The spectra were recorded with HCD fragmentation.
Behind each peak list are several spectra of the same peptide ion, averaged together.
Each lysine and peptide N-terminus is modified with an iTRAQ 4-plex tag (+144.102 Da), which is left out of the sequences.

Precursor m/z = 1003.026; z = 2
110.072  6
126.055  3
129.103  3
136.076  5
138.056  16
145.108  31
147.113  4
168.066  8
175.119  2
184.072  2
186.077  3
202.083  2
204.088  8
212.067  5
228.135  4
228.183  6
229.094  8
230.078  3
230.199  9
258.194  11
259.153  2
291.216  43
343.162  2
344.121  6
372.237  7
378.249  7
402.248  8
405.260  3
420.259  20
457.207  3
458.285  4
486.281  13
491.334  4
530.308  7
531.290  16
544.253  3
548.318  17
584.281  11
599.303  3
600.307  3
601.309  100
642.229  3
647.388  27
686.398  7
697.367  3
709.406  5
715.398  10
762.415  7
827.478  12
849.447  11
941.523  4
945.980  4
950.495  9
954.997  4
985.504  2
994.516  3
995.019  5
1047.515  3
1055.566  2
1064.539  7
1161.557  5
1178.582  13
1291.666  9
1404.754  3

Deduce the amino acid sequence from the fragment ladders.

The 2+ precursor ion, m/z 1003.026, has neutral mass 2004.037 Da.

y series from the C-terminal end, starting value H2O + H+ (19.018):
y1 291.216: +272.198 = K(+144.10)
y2 420.259: +129.043 = E
y3 548.318: +128.059 = Q
y4 647.388: +99.070 = V
y5 762.415: +115.027 = D
y6 849.447: +87.032 = S
y7 950.495: +101.048 = T
y8 1064.539: +114.044 = N
y9 1178.582: +114.043 = N
y10 1291.666: +113.084 = L/I
y11 1404.754: +113.088 = L/I
How far from the last y ion to MH+? 600.29 = residues not identified by this step

b series, N-terminal end first, starting from the mass of a proton (1.007):
b1 258.194: +257.187 = L/I with the terminal +144.10
b2 372.237: +114.043 = N
b3 486.281: +114.044 = N
b4 601.309: +115.028 = D
b6 827.478: +226.169 = perhaps L/I + L/I
b7 941.523: +114.045 = N
b8 1055.566: +114.043 = N

The match is INNDIINNTSDVQEK (calculated mass 2004.037 Da). The steps do not tell L from I, so the letters chosen there are not shown by the ladders.

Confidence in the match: confident
Assigned peaks: tag ion at 145.11; int(ND-CO) at 202.08; int(IN) at 228.14; int(NN) at 229.09; int(ND) at 230.08; a1 at 230.20; b1 at 258.19; y1 at 291.22; int(NDI) at 343.16; int(NND) at 344.12; b2 at 372.24; y2-H2O at 402.25; y2 at 420.26; int(NNDI) at 457.21; a3 at 458.29; b3 at 486.28; y3-H2O at 530.31; y3-NH3 at 531.29; y3 at 548.32; b4-NH3 at 584.28; b4 at 601.31; y4 at 647.39; b5-NH3 at 697.37; y5 at 762.42; b6 at 827.48; y6 at 849.45; b7 at 941.52; y7 at 950.50; parent-NH3++ at 994.52; parent-NH3++ iso1 at 995.02; y8-NH3 at 1047.52; b8 at 1055.57; y8 at 1064.54; y9-NH3 at 1161.56; y9 at 1178.58; y10 at 1291.67; y11 at 1404.75